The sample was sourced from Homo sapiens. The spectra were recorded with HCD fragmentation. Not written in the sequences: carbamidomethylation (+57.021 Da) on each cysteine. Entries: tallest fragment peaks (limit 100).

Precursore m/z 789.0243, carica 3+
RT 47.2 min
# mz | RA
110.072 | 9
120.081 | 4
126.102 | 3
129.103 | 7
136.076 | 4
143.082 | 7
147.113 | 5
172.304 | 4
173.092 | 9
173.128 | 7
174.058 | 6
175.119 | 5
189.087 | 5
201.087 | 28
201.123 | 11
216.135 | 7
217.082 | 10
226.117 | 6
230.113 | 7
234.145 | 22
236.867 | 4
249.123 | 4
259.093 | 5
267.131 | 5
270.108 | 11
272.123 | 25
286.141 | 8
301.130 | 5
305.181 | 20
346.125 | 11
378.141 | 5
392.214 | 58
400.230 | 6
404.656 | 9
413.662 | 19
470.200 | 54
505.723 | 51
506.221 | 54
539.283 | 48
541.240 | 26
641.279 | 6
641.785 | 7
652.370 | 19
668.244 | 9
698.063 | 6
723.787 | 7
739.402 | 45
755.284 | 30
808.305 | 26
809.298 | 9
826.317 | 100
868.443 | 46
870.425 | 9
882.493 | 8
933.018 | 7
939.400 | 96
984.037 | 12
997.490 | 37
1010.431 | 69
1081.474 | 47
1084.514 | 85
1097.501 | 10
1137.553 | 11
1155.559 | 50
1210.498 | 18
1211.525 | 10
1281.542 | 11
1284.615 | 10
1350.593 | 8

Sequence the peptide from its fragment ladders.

The precursor, m/z 789.0243 with charge state 3+, has neutral mass 2364.051 Da.

y series (read from the C-terminus; start 19.018, water plus a proton):
y1 147.113: +128.095 = K
y2 234.145: +87.032 = S
y3 305.181: +71.036 = A
y4 392.214: +87.033 = S
y5 539.283: +147.069 = F
y6 652.370: +113.087 = L/I
y7 739.402: +87.032 = S
y8 868.443: +129.041 = E
y9 997.490: +129.047 = E
y10 1084.514: +87.024 = S
y11 1155.559: +71.045 = A
y12 1284.615: +129.056 = E
From the final y ion to the full peptide (MH+): 1080.44 = unidentified residues

The b series goes from the N-terminus, and its starting value is a proton (1.007):
b1 174.058: +173.051 = M with the terminal +42.01
b ion 668.244: +494.186 = unidentified residues
b ion 755.284: +87.040 = S
b ion 826.317: +71.033 = A
b ion 939.400: +113.083 = L/I
b ion 1010.431: +71.031 = A
b ion 1081.474: +71.043 = A
b ion 1210.498: +129.024 = E
b ion 1281.542: +71.044 = A

Combined: [+42.0106]-M<494.186>SALAAEASEESLFSASK. These steps give only the mass of each gap. L = Leu or Ile.

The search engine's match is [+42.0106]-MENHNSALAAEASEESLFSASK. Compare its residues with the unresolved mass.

494.186 = ENHN (calculated 494.187)
The peptide's calculated mass is 2364.054 Da.

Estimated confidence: confident, 99%
Peak assignments: b7 = 826.32 | b8 = 939.40 | y10 = 1084.51 | b9 = 1010.43 | y4 = 392.21 | b8^2 = 470.20 | b9^2 isotope = 506.22 | b9^2 = 505.72 | y11 = 1155.56 | y5 = 539.28 | b10 = 1081.47 | y8 = 868.44 | y7 = 739.40 | y9 = 997.49 | b6 = 755.28 | internal-AE = 201.09 | b7-18 = 808.31 | b10^2 = 541.24 | internal-AAE = 272.12 | y2 = 234.15 | y3 = 305.18 | b7^2 = 413.66 | y6 = 652.37 | b11 = 1210.50 | internal-SEE = 346.13 | y11-18 = 1137.55 | internal-SL = 201.12 | b12 = 1281.54 | y12 = 1284.62 | internal-SE = 217.08 | imm(H) = 110.07 | b7-17 = 809.30 | b5 = 668.24 | b7-18^2 = 404.66 | internal-AE-28 = 173.09 | b13-18 = 1350.59 | y1-18 = 129.10 | internal-SL-28 = 173.13 | internal-AA = 143.08 | y2-18 = 216.14 | b12^2 isotope = 641.79 | b12^2 = 641.28 | b1 = 174.06 | b6^2 = 378.14 | y1 = 147.11 | internal-SE-28 = 189.09 | internal-EE = 259.09 | imm(F) = 120.08